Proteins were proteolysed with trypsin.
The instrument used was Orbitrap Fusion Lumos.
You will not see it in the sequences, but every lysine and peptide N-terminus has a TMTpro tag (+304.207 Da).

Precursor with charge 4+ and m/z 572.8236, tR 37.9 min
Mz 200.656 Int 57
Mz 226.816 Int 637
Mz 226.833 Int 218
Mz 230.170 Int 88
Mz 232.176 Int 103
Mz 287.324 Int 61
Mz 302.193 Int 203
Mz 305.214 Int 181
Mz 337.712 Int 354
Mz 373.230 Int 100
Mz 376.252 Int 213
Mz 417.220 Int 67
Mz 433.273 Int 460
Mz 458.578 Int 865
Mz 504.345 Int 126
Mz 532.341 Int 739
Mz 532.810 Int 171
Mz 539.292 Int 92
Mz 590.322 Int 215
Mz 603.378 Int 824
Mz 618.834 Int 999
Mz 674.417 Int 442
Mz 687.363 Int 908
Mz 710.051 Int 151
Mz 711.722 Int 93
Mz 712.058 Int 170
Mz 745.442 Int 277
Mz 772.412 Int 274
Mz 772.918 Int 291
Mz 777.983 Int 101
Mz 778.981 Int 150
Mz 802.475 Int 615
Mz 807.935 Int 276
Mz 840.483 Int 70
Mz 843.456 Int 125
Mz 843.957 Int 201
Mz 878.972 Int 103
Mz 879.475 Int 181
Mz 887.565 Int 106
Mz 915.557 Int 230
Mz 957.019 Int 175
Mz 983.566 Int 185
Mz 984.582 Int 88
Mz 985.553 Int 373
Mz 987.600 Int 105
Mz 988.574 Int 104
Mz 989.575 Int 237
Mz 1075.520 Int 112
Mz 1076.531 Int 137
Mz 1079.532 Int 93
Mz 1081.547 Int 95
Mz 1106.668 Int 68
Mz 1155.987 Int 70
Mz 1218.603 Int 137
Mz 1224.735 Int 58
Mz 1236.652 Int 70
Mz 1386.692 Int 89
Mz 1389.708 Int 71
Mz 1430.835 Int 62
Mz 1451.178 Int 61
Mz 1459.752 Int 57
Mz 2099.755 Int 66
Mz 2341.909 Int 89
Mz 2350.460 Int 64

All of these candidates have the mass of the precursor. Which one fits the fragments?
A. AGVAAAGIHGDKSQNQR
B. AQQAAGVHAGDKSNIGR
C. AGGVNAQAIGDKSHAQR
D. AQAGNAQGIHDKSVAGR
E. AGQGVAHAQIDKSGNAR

A fits best. Matched ions (b and y): 19 for A, 2 for B, 3 for C, 2 for D and 4 for E.

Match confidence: 0.99
Assigned peaks:
417.220 y3
532.810 y6^2+
590.322 y7^2+
1236.652 y8
618.834 y8^2+
687.363 y9^2+
458.578 y9^3+
772.412 y11^2+
807.935 y12^2+
843.456 y13^2+
878.972 y14^2+
957.019 y16^2+
376.252 b1
433.273 b2
532.341 b3
603.378 b4
674.417 b5
802.475 b7
915.557 b8
504.345 a3
887.565 a8
305.214 whole tag
772.918 y11^2+ isotope
843.957 y13^2+ isotope
879.475 y14^2+ isotope